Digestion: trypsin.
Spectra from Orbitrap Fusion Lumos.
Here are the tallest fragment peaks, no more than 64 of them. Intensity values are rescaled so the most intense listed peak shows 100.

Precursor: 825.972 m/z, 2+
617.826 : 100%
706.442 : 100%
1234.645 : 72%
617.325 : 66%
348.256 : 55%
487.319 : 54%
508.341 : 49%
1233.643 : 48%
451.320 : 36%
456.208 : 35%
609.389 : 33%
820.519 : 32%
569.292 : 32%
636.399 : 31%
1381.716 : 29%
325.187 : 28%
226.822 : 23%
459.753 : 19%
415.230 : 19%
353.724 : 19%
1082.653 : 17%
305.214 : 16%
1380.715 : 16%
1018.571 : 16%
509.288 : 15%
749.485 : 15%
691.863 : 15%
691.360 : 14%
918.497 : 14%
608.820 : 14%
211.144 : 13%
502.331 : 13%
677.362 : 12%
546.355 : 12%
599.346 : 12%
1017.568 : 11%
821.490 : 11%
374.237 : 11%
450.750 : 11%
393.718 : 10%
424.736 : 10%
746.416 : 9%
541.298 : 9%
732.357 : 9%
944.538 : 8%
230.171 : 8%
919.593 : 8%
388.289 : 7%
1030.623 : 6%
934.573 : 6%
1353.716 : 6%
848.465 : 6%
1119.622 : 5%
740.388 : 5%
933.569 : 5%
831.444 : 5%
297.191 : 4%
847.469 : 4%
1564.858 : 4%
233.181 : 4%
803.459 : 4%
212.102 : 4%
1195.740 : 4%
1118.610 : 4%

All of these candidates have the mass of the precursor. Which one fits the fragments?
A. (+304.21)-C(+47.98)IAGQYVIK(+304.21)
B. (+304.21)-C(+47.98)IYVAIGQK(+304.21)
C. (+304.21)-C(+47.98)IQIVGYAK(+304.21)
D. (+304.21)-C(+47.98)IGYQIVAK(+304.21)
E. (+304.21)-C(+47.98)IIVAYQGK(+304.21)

Answer: B
The b and y ion matches total 5 for A, 10 for B, 5 for C, 5 for D and 7 for E.

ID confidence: probable
Ions assigned: y1+ 451.320 | y3+ 636.399 | y4+ 749.485 | y5+ 820.519 | y6+ 919.593 | y7+ 1082.653 | y8+ 1195.740 | b1+ 456.208 | b2+ 569.292 | b3+ 732.357 | a2+ 541.298 | tag ion 305.214